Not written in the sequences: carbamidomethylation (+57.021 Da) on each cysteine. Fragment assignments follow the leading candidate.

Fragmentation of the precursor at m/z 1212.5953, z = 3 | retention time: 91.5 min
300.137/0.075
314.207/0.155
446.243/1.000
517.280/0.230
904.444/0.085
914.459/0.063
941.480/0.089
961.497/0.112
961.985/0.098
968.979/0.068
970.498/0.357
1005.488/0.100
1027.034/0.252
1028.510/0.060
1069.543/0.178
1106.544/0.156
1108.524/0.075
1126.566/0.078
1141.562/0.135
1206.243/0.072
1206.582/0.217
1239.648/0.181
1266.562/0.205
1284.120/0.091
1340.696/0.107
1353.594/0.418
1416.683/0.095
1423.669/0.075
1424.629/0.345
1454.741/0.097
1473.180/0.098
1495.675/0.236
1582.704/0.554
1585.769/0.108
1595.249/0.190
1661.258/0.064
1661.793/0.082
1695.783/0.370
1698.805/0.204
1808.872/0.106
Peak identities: 446.24 [y4]; 517.28 [y5 +A]; 904.44 [y8 +NCL]; 1005.49 [y9 +T]; 1106.54 [y10 +T]; 1266.56 [y11 +C]; 1353.59 [y12 +S]; 1424.63 [y13 +A]; 1495.68 [y14 +A]; 1582.70 [y15 +S]; 1695.78 [y16 +I]; 1808.87 [y17 +I]; 968.98 [y18²⁺ +K]; 314.21 [b3 +TIV]; 941.48 [b8]; 1069.54 [b9 +Q]; 1126.57 [b10 +G]; 1239.65 [b11 +L]; 1340.70 [b12 +T]; 1454.74 [b13 +N]; 1698.81 [b15 +ED]; 970.50 [b17²⁺ +KI]; 1027.03 [b18²⁺ +I]; 1595.25 [b29²⁺]; 961.50 [b17-H2O²⁺]; 961.99 [b17-NH3²⁺]; 1206.24 [precursor-H2O³⁺]; 1206.58 [precursor-NH3³⁺]; 300.14 [int. APM]
Peptide call: TIVYNVNHQGLTNEDKIISAASCTTNCLAPMAK as its M+1 isotope
Probability correct: 0.90
Modified residues: only the fixed ones
Share of listed intensity explained: 87%

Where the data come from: Enzyme: trypsin.